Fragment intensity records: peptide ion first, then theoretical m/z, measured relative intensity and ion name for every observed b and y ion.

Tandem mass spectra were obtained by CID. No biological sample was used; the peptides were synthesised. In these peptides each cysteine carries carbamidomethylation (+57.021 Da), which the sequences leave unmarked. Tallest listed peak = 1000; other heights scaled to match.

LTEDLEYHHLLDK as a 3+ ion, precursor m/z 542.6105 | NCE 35
Masse 188.12 Int. 12 y3^2; Masse 215.14 Int. 264 b2; Masse 262.14 Int. 22 y2; Masse 313.19 Int. 13 y5^2; Masse 344.18 Int. 7 b3;
Masse 375.22 Int. 22 y3; Masse 381.72 Int. 32 y6^2; Masse 459.21 Int. 37 b4; Masse 463.25 Int. 263 y7^2; Masse 488.31 Int. 32 y4;
Masse 501.23 Int. 10 b8^2; Masse 527.77 Int. 110 y8^2; Masse 569.76 Int. 5 b9^2; Masse 572.29 Int. 14 b5; Masse 584.31 Int. 181 y9^2;
Masse 625.37 Int. 68 y5; Masse 626.30 Int. 35 b10^2; Masse 641.82 Int. 261 y10^2; Masse 701.34 Int. 28 b6; Masse 740.36 Int. 130 b12^2;
Masse 756.87 Int. 1000 y12^2; Masse 762.43 Int. 822 y6; Masse 864.40 Int. 3 b7; Masse 925.49 Int. 32 y7; Masse 1001.46 Int. 4 b8;
Masse 1054.53 Int. 11 y8; Masse 1138.52 Int. 3 b9; Masse 1167.62 Int. 2 y9; Masse 1251.60 Int. 3 b10; Masse 1282.64 Int. 1 y10

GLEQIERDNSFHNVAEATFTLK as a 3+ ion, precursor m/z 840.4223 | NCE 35
Masse 260.20 Int. 21 y2; Masse 300.16 Int. 26 b3; Masse 361.24 Int. 59 y3; Masse 405.22 Int. 6 y7^2; Masse 413.72 Int. 24 b7^2;
Masse 428.21 Int. 16 b4; Masse 471.24 Int. 25 b8^2; Masse 490.28 Int. 22 y9^2; Masse 508.31 Int. 59 y4; Masse 528.26 Int. 35 b9^2;
Masse 541.30 Int. 37 b5; Masse 547.30 Int. 38 y10^2; Masse 571.78 Int. 55 b10^2; Masse 609.36 Int. 143 y5; Masse 615.83 Int. 321 y11^2;
Masse 645.31 Int. 30 b11^2; Masse 670.34 Int. 73 b6; Masse 680.40 Int. 149 y6; Masse 689.36 Int. 69 y12^2; Masse 713.84 Int. 703 b12^2;
Masse 770.86 Int. 928 b13^2; Masse 789.90 Int. 260 y14^2; Masse 809.44 Int. 340 y7; Masse 820.39 Int. 1000 b14^2; Masse 826.44 Int. 176 b7;
Masse 847.41 Int. 51 y15^2; Masse 855.91 Int. 82 b15^2; Masse 880.48 Int. 724 y8; Masse 920.43 Int. 346 b16^2; Masse 925.46 Int. 171 y16^2;
Masse 941.47 Int. 271 b8; Masse 955.95 Int. 199 b17^2; Masse 979.55 Int. 479 y9; Masse 989.98 Int. 86 y17^2; Masse 1046.53 Int. 165 y18^2;
Masse 1055.51 Int. 97 b9; Masse 1093.59 Int. 477 y10; Masse 1110.56 Int. 71 y19^2; Masse 1130.54 Int. 179 b20^2; Masse 1142.54 Int. 102 b10;
Masse 1175.08 Int. 76 y20^2; Masse 1187.08 Int. 85 b21^2; Masse 1230.65 Int. 140 y11; Masse 1231.62 Int. 49 y21^2; Masse 1289.61 Int. 453 b11;
Masse 1377.72 Int. 29 y12; Masse 1426.67 Int. 33 b12; Masse 1540.71 Int. 10 b13; Masse 1639.78 Int. 7 b14; Masse 1710.82 Int. 2 b15

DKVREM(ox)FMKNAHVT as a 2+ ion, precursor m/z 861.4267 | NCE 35
Masse 343.20 Int. 4 b3; Masse 356.19 Int. 16 y3; Masse 427.23 Int. 13 y4; Masse 474.24 Int. 2 y8^2; Masse 499.30 Int. 15 b4;
Masse 527.25 Int. 2 b8^2; Masse 541.27 Int. 25 y5; Masse 612.28 Int. 1 y10^2; Masse 628.34 Int. 34 b5; Masse 648.32 Int. 14 b10^2;
Masse 669.37 Int. 17 y6; Masse 683.83 Int. 10 b11^2; Masse 690.33 Int. 12 y11^2; Masse 739.87 Int. 19 y12^2; Masse 752.36 Int. 239 b12^2;
Masse 775.38 Int. 16 b6; Masse 800.41 Int. 19 y7; Masse 801.90 Int. 1000 b13^2; Masse 803.91 Int. 339 y13^2; Masse 922.45 Int. 13 b7;
Masse 947.48 Int. 10 y8; Masse 1053.49 Int. 42 b8; Masse 1094.51 Int. 13 y9; Masse 1181.58 Int. 41 b9; Masse 1223.55 Int. 7 y10;
Masse 1295.62 Int. 19 b10; Masse 1366.66 Int. 43 b11; Masse 1379.66 Int. 2 y11; Masse 1478.72 Int. 5 y12; Masse 1503.72 Int. 1 b12

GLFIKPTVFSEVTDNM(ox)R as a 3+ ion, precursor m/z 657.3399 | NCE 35
Masse 276.12 Int. 3 y4^2; Masse 280.18 Int. 9 b5^2; Masse 318.18 Int. 124 b3; Masse 322.15 Int. 73 y2; Masse 326.64 Int. 57 y5^2;
Masse 376.17 Int. 136 y6^2; Masse 379.23 Int. 2 b7^2; Masse 428.77 Int. 10 b8^2; Masse 431.27 Int. 233 b4; Masse 436.20 Int. 560 y3;
Masse 440.70 Int. 39 y7^2; Masse 484.21 Int. 169 y8^2; Masse 502.30 Int. 81 b9^2; Masse 545.82 Int. 75 b10^2; Masse 551.22 Int. 967 y4;
Masse 557.75 Int. 146 y9^2; Masse 559.36 Int. 112 b5; Masse 610.34 Int. 982 b11^2; Masse 652.27 Int. 379 y5; Masse 657.80 Int. 1 y11^2;
Masse 706.33 Int. 47 y12^2; Masse 710.40 Int. 1000 b13^2; Masse 751.34 Int. 699 y6; Masse 757.46 Int. 39 b7; Masse 770.38 Int. 75 y13^2;
Masse 824.93 Int. 158 b15^2; Masse 826.92 Int. 100 y14^2; Masse 856.53 Int. 340 b8; Masse 880.38 Int. 122 y7; Masse 900.45 Int. 207 y15^2;
Masse 967.41 Int. 102 y8; Masse 1003.60 Int. 274 b9; Masse 1090.63 Int. 81 b10; Masse 1114.48 Int. 10 y9; Masse 1219.67 Int. 223 b11;
Masse 1314.60 Int. 1 y11; Masse 1318.74 Int. 19 b12